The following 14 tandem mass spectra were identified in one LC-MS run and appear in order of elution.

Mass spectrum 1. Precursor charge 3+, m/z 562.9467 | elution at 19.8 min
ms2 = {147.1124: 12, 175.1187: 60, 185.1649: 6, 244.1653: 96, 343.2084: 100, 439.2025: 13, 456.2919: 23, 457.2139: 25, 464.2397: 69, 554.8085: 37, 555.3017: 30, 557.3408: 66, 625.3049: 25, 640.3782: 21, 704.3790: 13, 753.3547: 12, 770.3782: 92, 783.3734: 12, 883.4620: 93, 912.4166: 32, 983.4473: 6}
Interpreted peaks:
175.1187,y1
343.2084,y3
456.2919,y4
557.3408,y5
704.3790,y6
457.2139,b4
625.3049,b6
783.3734,b8
912.4166,b9
983.4473,b10
640.3782,y6-CH4SO
439.2025,b4-H2O
Candidate: EGRNPATGEAM(ox)TIPAR - 99%
Molecular formula: C68H115N23O25S

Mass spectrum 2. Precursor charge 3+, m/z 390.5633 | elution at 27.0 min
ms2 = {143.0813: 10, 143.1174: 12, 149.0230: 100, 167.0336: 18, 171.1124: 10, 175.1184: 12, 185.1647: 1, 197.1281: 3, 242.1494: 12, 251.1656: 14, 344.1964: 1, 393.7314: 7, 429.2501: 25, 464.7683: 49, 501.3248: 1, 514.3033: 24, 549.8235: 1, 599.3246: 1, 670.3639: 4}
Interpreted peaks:
175.1184,y1
501.3248,y4
251.1656,y4++
344.1964,y6++
393.7314,y7++
429.2501,y8++
464.7683,y9++
514.3033,y10++
549.8235,y11++
143.0813,b2
242.1494,b3
599.3246,y5-NH3
670.3639,y6-NH3
143.1174,internal-AV-CO
171.1124,internal-AV
Candidate: AAVAAVADAVRR - 99%
Molecular formula: C49H88N18O15

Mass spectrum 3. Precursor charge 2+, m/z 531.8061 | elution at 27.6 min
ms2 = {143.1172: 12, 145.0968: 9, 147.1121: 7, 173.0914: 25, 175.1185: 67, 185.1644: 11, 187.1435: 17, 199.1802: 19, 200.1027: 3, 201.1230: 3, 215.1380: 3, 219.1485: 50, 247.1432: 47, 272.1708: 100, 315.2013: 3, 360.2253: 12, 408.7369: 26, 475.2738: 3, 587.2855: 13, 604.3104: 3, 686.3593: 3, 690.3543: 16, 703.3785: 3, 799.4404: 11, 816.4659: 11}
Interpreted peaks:
175.1185,y1
475.2738,y4
604.3104,y5
703.3785,y6
816.4659,y7
408.7369,y7++
247.1432,b2
360.2253,b3
587.2855,y5-NH3
686.3593,y6-NH3
799.4404,y7-NH3
219.1485,a2
Candidate: FVLVEGSRR - 99%
Molecular formula: C47H79N15O13

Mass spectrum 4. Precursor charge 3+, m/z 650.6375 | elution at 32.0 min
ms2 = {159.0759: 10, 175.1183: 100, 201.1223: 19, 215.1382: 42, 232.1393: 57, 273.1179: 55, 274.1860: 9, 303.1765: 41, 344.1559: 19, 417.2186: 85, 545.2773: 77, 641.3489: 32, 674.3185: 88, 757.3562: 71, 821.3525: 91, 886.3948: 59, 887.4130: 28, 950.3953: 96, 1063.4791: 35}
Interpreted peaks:
175.1183,y1
232.1393,y2
303.1765,y3
417.2186,y4
545.2773,y5
674.3185,y6
821.3525,y7
950.3953,y8
1063.4791,y9
159.0759,b2
273.1179,b3
344.1559,b4
887.4130,b11
757.3562,y7-CH4SO
886.3948,y8-CH4SO
Candidate: ASNAGGVATSALEM(ox)EQNAGR - 99%
Molecular formula: C76H128N26O32S

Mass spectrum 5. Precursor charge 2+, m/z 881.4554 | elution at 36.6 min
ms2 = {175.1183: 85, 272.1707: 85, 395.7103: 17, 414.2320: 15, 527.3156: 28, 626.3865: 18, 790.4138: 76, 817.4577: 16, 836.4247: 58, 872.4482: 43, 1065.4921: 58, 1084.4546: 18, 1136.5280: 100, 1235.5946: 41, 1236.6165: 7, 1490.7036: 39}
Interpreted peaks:
175.1183,y1
836.4247,y8
1065.4921,y11
1136.5280,y12
1235.5946,y13
414.2320,b4
527.3156,b5
626.3865,b6
872.4482,p-H2O++
Candidate: AVKDLVAGGDYEGAVAAR - 90%
Molecular formula: C76H124N22O26

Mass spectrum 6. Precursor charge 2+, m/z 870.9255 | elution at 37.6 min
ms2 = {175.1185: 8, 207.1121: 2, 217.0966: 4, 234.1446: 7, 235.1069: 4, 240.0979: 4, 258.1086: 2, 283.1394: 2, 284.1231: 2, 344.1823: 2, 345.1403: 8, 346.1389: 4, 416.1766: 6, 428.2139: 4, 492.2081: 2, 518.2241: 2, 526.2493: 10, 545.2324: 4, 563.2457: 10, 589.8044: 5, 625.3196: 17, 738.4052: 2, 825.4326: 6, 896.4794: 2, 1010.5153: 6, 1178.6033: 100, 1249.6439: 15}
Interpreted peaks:
234.1446,y2
526.2493,y4
625.3196,y5
738.4052,y6
825.4326,y7
896.4794,y8
1010.5153,y9
1178.6033,y11
589.8044,y11++
1249.6439,y12
235.1069,b2
492.2081,b4
563.2457,b5
217.0966,b2-H2O
346.1389,b3-H2O
545.2324,b5-H2O
207.1121,a2
240.0979,internal-EQ-H2O
258.1086,internal-EQ
283.1394,internal-PAN
345.1403,internal-SEQ
416.1766,internal-SEQA
Candidate: FSEQAPANASIVYESK - 99%
Molecular formula: C77H117N19O27

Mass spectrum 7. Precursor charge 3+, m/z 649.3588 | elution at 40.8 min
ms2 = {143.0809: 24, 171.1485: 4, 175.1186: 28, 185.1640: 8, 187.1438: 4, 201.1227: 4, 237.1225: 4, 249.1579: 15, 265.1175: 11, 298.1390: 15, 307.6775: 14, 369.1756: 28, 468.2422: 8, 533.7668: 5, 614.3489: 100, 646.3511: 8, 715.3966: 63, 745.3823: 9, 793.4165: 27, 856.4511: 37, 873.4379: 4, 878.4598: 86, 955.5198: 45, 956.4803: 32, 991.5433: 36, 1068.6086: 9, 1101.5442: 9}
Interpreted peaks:
614.3489,y6
307.6775,y6++
715.3966,y7
878.4598,y8
991.5433,y9
143.0809,b2
856.4511,b9
955.5198,b10
1068.6086,b11
237.1225,internal-YT-CO
265.1175,internal-YT
298.1390,internal-PAE
369.1756,internal-PAEA
468.2422,internal-PAEAV
Candidate: AAAEKIQSGVLYTPAEAVK - 90%
Molecular formula: C87H144N22O28

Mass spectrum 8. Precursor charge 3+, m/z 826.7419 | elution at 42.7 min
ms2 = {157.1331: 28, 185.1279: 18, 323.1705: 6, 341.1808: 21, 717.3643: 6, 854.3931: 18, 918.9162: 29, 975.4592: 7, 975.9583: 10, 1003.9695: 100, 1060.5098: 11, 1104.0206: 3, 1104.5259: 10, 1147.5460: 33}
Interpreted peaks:
717.3643,y6
854.3931,y15++
918.9162,y16++
975.4592,y17++
1003.9695,y18++
1060.5098,y19++
1147.5460,y21++
185.1279,b2
1104.0206,b21++
341.1808,b4-H2O
157.1331,a2
975.9583,y17++ isotope
Candidate: AISSIGLEC(cam)QSVTSRGDLATC(cam)PR - 90%
Molecular formula: C100H172N32O37S2

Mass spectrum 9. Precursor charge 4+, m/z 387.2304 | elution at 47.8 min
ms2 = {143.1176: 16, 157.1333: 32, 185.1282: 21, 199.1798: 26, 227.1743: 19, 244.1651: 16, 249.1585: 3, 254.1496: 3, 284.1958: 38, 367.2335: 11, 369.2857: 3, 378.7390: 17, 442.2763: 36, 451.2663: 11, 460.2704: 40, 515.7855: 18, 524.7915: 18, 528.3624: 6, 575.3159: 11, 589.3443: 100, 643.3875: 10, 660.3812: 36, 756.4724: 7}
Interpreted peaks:
244.1651,y2
528.3624,y4
643.3875,y5
756.4724,y6
378.7390,y6++
460.2704,y7++
524.7915,y8++
575.3159,y9++
227.1743,b2
284.1958,b3
451.2663,y7-H2O++
515.7855,y8-H2O++
199.1798,a2
Candidate: ILGLTEYLDRKPK - 90% or ILGITEYLDRKPK - 5%
These differ only by I and L, which have the same mass.
Molecular formula: C71H120N18O20

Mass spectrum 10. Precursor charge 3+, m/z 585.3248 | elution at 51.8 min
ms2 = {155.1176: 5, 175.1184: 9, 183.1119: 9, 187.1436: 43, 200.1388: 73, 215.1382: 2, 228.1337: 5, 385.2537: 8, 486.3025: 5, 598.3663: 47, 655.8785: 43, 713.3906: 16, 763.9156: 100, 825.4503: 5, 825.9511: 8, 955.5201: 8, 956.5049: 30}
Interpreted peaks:
175.1184,y1
486.3025,y4
598.3663,y11++
655.8785,y12++
713.3906,y13++
763.9156,y14++
228.1337,b2
200.1388,a2
187.1436,internal-IT-CO
215.1382,internal-IT
Candidate: NITDDGRIQAALPTLR - 90%
Molecular formula: C74H128N24O25

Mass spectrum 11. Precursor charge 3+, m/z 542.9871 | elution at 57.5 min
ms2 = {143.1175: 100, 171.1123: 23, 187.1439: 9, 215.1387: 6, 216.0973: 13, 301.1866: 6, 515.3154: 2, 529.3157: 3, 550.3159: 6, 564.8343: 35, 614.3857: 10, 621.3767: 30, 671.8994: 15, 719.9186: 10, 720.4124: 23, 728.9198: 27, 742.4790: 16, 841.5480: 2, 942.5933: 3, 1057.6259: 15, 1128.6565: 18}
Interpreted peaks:
301.1866,y3
515.3154,y5
614.3857,y6
742.4790,y7
841.5480,y8
942.5933,y9
1057.6259,y10
529.3157,y10++
1128.6565,y11
564.8343,y11++
621.3767,y12++
671.8994,y13++
728.9198,y14++
171.1123,b2
719.9186,y14-H2O++
720.4124,y14-NH3++
143.1175,a2
187.1439,internal-TL-CO
215.1387,internal-TL
216.0973,internal-NT
Candidate: GLNTLADTVKVTLGPK - 99%
Molecular formula: C72H127N19O23

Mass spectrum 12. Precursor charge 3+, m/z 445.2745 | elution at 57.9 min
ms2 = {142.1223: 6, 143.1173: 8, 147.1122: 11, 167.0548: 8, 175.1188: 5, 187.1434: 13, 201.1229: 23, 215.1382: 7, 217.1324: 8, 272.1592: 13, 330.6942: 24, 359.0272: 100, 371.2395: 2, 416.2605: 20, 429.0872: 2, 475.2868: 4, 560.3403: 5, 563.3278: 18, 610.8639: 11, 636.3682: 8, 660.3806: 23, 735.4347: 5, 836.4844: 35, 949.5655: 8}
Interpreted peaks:
147.1122,y1
636.3682,y5
735.4347,y6
836.4844,y7
949.5655,y8
475.2868,y8++
560.3403,y10++
610.8639,y11++
215.1382,b2
272.1592,b3
187.1434,a2
Candidate: LTGLITVKDFVK - 99%
Molecular formula: C63H108N14O17

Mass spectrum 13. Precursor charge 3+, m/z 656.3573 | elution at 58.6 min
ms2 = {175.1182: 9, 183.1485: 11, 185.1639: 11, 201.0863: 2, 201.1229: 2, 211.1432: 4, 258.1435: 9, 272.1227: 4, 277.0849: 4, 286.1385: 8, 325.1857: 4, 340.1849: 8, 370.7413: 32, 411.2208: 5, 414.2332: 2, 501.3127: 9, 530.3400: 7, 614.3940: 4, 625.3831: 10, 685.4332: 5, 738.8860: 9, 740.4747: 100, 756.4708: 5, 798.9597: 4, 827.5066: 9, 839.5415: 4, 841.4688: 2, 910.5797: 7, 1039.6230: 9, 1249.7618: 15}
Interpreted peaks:
175.1182,y1
530.3400,y4
740.4747,y6
370.7413,y6++
839.5415,y7
910.5797,y8
1039.6230,y9
1249.7618,y11
625.3831,y11++
841.4688,y15++
286.1385,b3
258.1435,a3
183.1485,internal-PL-CO
201.0863,internal-EA
211.1432,internal-PL
277.0849,internal-EM(ox)
340.1849,internal-PLE
411.2208,internal-PLEA
Candidate: GDLGVEM(ox)PLEAVPLVQKR - 90%
Molecular formula: C86H147N23O27S

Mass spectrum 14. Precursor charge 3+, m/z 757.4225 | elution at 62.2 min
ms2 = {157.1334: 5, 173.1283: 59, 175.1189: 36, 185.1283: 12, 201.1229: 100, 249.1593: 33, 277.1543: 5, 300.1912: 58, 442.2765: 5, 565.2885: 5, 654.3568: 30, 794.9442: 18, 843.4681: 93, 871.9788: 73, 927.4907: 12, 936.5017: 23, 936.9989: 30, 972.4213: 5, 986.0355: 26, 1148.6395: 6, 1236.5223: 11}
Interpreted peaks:
175.1189,y1
1148.6395,y10
794.9442,y15++
843.4681,y16++
871.9788,y17++
936.5017,y18++
986.0355,y19++
201.1229,b2
300.1912,b3
927.4907,y18-H2O++
173.1283,a2
936.9989,y18++ isotope
Candidate: SLVVEGPPGTGKSQTVANLIFR - 90%
Molecular formula: C101H168N28O31

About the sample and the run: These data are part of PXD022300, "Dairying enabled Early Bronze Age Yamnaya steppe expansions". Sample details: organism: Homo sapiens; material: dental calculus (ancient). For digestion, trypsin was used. The peptides were measured on Q Exactive HF.